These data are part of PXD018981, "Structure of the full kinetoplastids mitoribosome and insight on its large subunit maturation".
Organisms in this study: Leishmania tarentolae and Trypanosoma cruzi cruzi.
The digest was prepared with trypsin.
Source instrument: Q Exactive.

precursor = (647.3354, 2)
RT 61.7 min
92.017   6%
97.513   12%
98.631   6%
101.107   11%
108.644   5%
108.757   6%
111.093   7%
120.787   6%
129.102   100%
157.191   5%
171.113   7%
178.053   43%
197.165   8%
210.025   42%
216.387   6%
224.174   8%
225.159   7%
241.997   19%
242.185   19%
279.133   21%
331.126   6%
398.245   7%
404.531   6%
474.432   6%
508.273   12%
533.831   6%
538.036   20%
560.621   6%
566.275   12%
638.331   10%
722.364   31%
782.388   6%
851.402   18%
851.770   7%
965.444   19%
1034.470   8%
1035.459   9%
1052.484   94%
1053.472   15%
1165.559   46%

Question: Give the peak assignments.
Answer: a1+ at 101.11, b2-H2O+ at 224.17, b2-NH3+ at 225.16, b2+ at 242.19, y2+ at 279.13, int SNE at 331.13, b9++ at 508.27, y4+ at 566.28, precursor-H2O++ at 638.33, y6+ at 722.36, y7+ at 851.40, y8+ at 965.44, y9-H2O+ at 1034.47, y9-NH3+ at 1035.46, y9+ at 1052.48, y10+ at 1165.56

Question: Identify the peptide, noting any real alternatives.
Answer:
1) KLSNEGVMRPY (firm, 99%)

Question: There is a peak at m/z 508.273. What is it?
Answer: Assignment for m/z 508.273: b9++, i.e. the first 9 residues (KLSNEGVMR), charge 2+.